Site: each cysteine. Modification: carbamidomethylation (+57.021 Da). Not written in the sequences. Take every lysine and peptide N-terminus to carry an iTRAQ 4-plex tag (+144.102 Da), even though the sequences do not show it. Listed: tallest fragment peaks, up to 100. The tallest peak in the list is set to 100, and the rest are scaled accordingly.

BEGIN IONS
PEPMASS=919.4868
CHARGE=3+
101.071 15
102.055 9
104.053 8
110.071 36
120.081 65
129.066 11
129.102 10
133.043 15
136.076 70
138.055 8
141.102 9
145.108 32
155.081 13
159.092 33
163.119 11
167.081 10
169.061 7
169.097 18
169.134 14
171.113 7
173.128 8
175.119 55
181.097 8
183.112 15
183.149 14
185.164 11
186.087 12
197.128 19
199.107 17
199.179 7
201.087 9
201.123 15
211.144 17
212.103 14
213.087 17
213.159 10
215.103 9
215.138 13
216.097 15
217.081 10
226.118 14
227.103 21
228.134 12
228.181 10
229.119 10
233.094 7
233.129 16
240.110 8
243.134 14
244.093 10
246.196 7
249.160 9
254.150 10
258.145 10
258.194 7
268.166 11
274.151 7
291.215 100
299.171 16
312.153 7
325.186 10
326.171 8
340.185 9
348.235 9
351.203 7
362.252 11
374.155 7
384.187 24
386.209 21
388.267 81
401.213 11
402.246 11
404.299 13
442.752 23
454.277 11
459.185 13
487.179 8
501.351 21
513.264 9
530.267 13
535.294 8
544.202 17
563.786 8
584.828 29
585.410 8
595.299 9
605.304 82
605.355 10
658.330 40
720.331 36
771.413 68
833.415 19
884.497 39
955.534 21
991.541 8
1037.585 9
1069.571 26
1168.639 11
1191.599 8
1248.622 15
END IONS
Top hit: QQEQLLANVVLEGGSTLINGFPER (confidence 90%)
Calculated monoisotopic mass: 2755.4626 Da
Backbone bonds with an ion: 10 of 23
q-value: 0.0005
Taxon: Mus musculus
Order taken from the database: Q1-E3, V10-N19, G20-F21, P22-E23
Assigned peaks:
- imm. Q, 101.071
- imm. E, 102.055
- imm. F, 120.081
- cleaved tag, 145.108
- y1+, 175.119
- internal EGG, 244.093
- internal LAN, 299.171
- y3-NH3+, 384.187
- y3+, 401.213
- b3+, 530.267
- y5+, 605.304
- b4+, 658.330
- b5+, 771.413
- b6+, 884.497
- b7+, 955.534
- b8+, 1069.571
- b9+, 1168.639

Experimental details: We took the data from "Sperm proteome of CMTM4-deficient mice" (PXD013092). The analysed material came from Mus musculus. Sample details: material: sperm; itraq mix: Cmtm4 knockout and wild type. The peptides result from digestion with trypsin. Tandem mass spectra were obtained on Q Exactive.